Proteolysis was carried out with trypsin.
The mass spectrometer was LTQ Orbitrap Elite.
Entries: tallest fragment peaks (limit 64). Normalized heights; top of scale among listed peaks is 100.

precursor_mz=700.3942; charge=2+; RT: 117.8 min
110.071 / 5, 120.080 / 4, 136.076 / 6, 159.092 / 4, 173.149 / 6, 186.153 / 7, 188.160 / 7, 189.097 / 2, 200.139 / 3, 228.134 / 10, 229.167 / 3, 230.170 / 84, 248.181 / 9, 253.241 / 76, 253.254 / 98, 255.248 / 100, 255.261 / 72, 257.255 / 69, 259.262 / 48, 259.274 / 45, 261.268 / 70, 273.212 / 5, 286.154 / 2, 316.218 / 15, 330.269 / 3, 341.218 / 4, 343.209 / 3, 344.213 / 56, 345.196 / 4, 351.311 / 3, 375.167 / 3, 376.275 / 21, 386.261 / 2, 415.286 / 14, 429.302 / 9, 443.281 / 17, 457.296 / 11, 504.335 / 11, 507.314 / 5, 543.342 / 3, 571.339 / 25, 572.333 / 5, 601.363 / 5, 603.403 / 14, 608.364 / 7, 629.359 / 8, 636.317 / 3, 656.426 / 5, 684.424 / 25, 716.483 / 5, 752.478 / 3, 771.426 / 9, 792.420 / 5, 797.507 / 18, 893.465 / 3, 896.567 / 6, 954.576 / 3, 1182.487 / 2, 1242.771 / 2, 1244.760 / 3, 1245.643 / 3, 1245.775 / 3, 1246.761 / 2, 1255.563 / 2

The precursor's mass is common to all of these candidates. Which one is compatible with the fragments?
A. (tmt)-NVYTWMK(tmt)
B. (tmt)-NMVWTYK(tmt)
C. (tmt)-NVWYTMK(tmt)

Option C: (tmt)-NVWYTMK(tmt). Compare the matched b and y ions: 5 for A, 2 for B and 9 for C.

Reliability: 0.98
Peaks accounted for:
376.275	y1
507.314	y2
608.364	y3
771.426	y4
344.213	b1
443.281	b2
629.359	b3
792.420	b4
893.465	b5
316.218	a1
415.286	a2
601.363	a3
136.076	imm. Y
159.092	imm. W
230.170	tag ion